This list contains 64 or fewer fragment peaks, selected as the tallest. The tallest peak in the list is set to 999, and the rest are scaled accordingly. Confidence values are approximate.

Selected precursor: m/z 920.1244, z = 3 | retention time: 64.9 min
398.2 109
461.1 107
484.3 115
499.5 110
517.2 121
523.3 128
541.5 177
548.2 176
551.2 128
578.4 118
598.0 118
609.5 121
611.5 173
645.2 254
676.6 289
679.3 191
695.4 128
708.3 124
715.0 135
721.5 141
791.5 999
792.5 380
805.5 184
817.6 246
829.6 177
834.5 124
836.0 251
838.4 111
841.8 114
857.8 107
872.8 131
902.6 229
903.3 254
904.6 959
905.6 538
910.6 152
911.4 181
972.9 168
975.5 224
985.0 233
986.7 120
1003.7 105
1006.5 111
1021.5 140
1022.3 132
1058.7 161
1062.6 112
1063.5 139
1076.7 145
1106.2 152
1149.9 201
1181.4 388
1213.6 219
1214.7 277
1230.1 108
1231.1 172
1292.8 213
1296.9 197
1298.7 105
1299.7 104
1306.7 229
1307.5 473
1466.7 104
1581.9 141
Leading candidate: GQIVIDGIHVGDYVDDSALDQSQSVK [99%]
Modified residues: none; Explained intensity: 44%; Backbone bonds with an ion: 13 of 25; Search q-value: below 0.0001; Source protein: Uncharacterized protein (L860_00850, A0A9X5LUT5); Species: Cutibacterium granulosum; Measured neutral mass: 2757.351 Da
Ions assigned: 398.2 -> b4+, 548.2 -> y5+, 609.5 -> b6-NH3+, 676.6 -> y6+, 791.5 -> y7+, 792.5 -> y7+ M+1, 904.6 -> y8+, 905.6 -> y8+ M+1, 975.5 -> y9+, 1062.6 -> y10+, 1106.2 -> b21++, 1149.9 -> b22++, 1181.4 -> y22++, 1213.6 -> b23++, 1231.1 -> y23++, 1292.8 -> y12+, 1306.7 -> b25++, 1466.7 -> b14+, 1581.9 -> b15+

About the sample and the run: Biological source: Cutibacterium granulosum DSM 20700. Protease for the digest: trypsin. Mass spectrometer Orbitrap Fusion Lumos, fragmentation CID. Expect fragment mass errors of up to 0.5 m/z.